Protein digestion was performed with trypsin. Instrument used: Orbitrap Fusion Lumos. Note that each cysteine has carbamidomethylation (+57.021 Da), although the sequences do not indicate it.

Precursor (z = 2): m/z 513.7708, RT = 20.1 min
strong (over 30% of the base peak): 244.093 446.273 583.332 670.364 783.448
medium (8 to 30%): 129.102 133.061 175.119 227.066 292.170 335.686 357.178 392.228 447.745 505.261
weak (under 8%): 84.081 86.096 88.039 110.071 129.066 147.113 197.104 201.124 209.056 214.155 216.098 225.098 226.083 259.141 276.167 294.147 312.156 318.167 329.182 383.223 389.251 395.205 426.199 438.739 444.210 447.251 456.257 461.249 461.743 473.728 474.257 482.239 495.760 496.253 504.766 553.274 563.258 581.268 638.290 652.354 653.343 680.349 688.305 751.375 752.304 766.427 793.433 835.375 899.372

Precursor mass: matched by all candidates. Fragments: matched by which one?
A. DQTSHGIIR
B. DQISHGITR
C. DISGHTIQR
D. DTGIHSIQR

Select B (DQISHGITR).

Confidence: 99%
Interpreted peaks:
86.096,imm. L/I
88.039,a1
110.071,imm. H
175.119,y1
197.104,int. SH-CO
201.124,int. IS
216.098,a2
225.098,int. SH
226.083,b2-H2O
227.066,b2-NH3
244.093,b2
259.141,y2-NH3
276.167,y2
292.170,y5++
329.182,a3
335.686,y6++
357.178,b3
383.223,y7-H2O++
389.251,y3
392.228,y7++
395.205,int. ISHG
426.199,b4-H2O
444.210,b4
446.273,y4
447.251,y8-H2O++
447.745,y8-NH3++
456.257,y8++
504.766,precursor-H2O++
505.261,precursor-NH3++
553.274,a5
563.258,b5-H2O
581.268,b5
583.332,y5
638.290,b6
652.354,y6-H2O
653.343,y6-NH3
670.364,y6
751.375,b7
766.427,y7-NH3
783.448,y7